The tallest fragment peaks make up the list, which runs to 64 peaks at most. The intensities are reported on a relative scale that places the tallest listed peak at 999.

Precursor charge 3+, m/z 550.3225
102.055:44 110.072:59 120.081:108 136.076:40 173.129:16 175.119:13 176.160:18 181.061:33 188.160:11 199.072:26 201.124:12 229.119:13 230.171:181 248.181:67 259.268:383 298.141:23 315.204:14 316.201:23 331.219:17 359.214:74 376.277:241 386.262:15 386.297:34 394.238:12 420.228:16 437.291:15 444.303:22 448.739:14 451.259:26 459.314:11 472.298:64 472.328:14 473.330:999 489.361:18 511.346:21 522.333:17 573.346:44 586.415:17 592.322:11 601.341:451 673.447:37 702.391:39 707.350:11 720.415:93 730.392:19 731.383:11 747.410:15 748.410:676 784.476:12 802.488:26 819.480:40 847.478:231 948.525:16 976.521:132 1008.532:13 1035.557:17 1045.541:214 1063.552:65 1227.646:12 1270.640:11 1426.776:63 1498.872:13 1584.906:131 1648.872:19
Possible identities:
* (+229.16)-EIEFVESLPK(+229.16) (99%)
PTMs: a TMT 6/10/11-plex tag on the N-terminus and a TMT 6/10/11-plex tag on K10
Formula: C71[13C]8H127N13[15N]2O22
Calculated monoisotopic mass: 1647.9489 Da
Share of listed intensity explained: 75%
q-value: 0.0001
Protein match: Uncharacterized acyl--CoA ligase YtcI (ytcI, C0SPB0)
Protein positions: 496-505
Measured neutral mass: 1647.946 Da
Residues the ladder does not order: none
Explained peaks:
102.055 44 Imm-E
110.072 59 none
120.081 108 Imm-F
136.076 40 none
173.129 16 SL-CO internal
175.119 13 none
176.160 18 none
181.061 33 none
188.160 11 none
199.072 26 none
201.124 12 SL internal
229.119 13 VE internal
230.171 181 whole tag
248.181 67 none
259.268 383 none
298.141 23 none
315.204 14 none
316.201 23 none
331.219 17 a1
359.214 74 b1
376.277 241 y1
386.262 15 none
386.297 34 none
394.238 12 none
420.228 16 none
437.291 15 none
444.303 22 a2
448.739 14 none
451.259 26 none
459.314 11 none
472.298 64 b2
472.328 14 none
473.330 999 y2
489.361 18 none
511.346 21 none
522.333 17 none
573.346 44 a3
586.415 17 y3
592.322 11 none
601.341 451 b3
673.447 37 y4
702.391 39 none
707.350 11 none
720.415 93 a4
730.392 19 b4-H2O
731.383 11 none
747.410 15 none
748.410 676 b4
784.476 12 y5-H2O
802.488 26 y5
819.480 40 a5
847.478 231 b5
948.525 16 a6
976.521 132 b6
1008.532 13 none
1035.557 17 a7
1045.541 214 b7-H2O
1063.552 65 b7
1227.646 12 none
1270.640 11 none
1426.776 63 none
1498.872 13 none
1584.906 131 none
1648.872 19 none

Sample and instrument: The sample analysed here came from Bacillus subtilis PY79. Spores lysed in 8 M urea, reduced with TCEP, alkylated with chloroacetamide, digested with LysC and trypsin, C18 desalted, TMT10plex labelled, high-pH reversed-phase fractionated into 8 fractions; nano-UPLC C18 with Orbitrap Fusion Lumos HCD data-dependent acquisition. Proteins were digested with trypsin.